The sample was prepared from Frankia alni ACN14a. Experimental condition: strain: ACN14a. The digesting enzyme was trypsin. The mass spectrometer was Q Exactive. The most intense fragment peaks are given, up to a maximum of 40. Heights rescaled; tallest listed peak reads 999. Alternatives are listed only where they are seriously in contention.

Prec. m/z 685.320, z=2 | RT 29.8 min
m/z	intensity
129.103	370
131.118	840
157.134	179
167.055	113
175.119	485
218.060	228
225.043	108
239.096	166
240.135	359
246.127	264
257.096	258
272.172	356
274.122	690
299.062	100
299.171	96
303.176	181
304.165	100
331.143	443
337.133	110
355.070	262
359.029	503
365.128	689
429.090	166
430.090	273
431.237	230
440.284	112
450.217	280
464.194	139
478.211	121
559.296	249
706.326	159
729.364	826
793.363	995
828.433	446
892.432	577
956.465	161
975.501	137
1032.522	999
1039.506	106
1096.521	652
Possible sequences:
- LC[Carbamidomethyl]GFVSM[Oxidation]QGAGAR [0.99]
Intensity explained: 65%
Cleavages seen: 9 of 12
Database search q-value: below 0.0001
Protein: Protein-L-isoaspartate O-methyltransferase (FRAAL2702, Q0RMA4)
Organism: Frankia alni
Order not fixed by the main ion series: L1-C2, G9-A10, G11-A12
Identified fragments: [(175.119, "y1"), (246.127, "a2"), (274.122, "b2"), (303.176, "y3"), (304.165, "GFV internal"), (331.143, "b3"), (365.128, "C[Carbamidomethyl]GF internal"), (431.237, "y5"), (450.217, "a4"), (464.194, "C[Carbamidomethyl]GFV internal"), (478.211, "b4"), (559.296, "y6"), (706.326, "y7"), (729.364, "y8-CH4SO"), (793.363, "y8"), (828.433, "y9-CH4SO"), (892.432, "y9"), (975.501, "y10-CH4SO"), (1032.522, "y11-CH4SO"), (1039.506, "y10"), (1096.521, "y11")]